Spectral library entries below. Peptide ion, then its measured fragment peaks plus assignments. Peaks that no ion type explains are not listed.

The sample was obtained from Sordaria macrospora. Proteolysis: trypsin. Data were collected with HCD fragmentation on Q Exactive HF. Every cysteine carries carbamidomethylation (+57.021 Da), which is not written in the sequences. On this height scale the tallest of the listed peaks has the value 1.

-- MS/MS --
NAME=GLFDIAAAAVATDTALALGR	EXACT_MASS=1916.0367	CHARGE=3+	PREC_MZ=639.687
# MZ, I(rel), annotation
143.082, 0.13, int(AA)
143.119, 1.00, a2
171.113, 0.55, b2
175.120, 0.17, y1
185.129, 0.18, int(IA)
214.120, 0.22, int(AAA)
215.114, 0.10, y2-NH3
232.141, 0.16, y2
263.101, 0.19, int(FD)
285.154, 0.38, int(AAAA)
313.189, 0.11, int(AAAV)
345.222, 0.22, y3
416.261, 0.74, y4
433.204, 0.11, b4
529.342, 0.70, y5
600.385, 0.55, y6
701.426, 0.46, y7
816.459, 0.75, y8
917.504, 0.56, y9
970.517, 0.11, y10-H2O
988.542, 0.75, y10
1087.591, 0.13, y11
Chance of being right: 99%

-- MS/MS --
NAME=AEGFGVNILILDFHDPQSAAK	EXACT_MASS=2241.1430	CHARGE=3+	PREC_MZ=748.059
# MZ, I(rel), annotation
173.093, 0.86, a2
177.102, 0.29, int(GF-CO)
199.181, 0.11, int(IL-CO)
200.140, 0.41, y2-H2O
201.087, 0.71, b2
201.122, 0.07, y2-NH3
205.098, 0.12, int(GF)
214.117, 0.06, int(VN)
227.176, 0.09, int(IL)
228.135, 0.31, int(NI)
240.099, 0.07, b3-H2O
258.108, 0.39, b3
262.118, 0.10, int(GFG)
271.140, 0.33, int(GVN)
289.188, 0.07, y3
341.218, 0.25, int(NIL)
376.223, 0.07, y4
384.224, 0.08, int(GVNI)
601.331, 1.00, y6
716.356, 0.12, y7
853.407, 0.27, y8
1000.480, 0.21, y9
1115.505, 0.33, y10
1228.596, 0.40, y11
1341.662, 0.29, y12
Chance of being right: 99%

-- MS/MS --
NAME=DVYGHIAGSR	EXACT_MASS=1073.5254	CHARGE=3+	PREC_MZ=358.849
# MZ, I(rel), annotation
86.097, 0.25, imm. L/I
88.040, 0.02, a1
110.072, 0.49, imm. H
112.087, 0.02, imm. R-NH3
136.076, 0.22, imm. Y
158.093, 0.04, y1-NH3
167.093, 0.08, int(GH-CO)
175.120, 0.16, y1
187.108, 1.00, a2
195.088, 0.23, int(GH)
215.104, 0.06, b2
223.156, 0.12, int(HI-CO)
251.150, 0.05, int(HI)
302.146, 0.05, y3-NH3
308.172, 0.05, int(GHI)
319.175, 0.10, y3
320.679, 0.05, y6²⁺
373.183, 0.04, y4-NH3
390.210, 0.53, y4
503.294, 0.46, y5
697.371, 0.05, y7
Chance of being right: 99%

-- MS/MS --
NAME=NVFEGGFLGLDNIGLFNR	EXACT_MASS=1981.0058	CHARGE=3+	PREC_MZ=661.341
# MZ, I(rel), annotation
175.118, 0.12, y1
186.124, 0.55, a2
214.119, 0.25, b2
262.118, 0.09, int(FN)
361.187, 0.09, b3
436.233, 0.07, y3
549.313, 0.08, y4
606.337, 1.00, y5
719.410, 0.08, y6
751.337, 0.07, b7
833.461, 0.23, y7
948.481, 0.26, y8
1101.578, 0.09, y10-NH3
1118.604, 0.13, y10
Chance of being right: 99%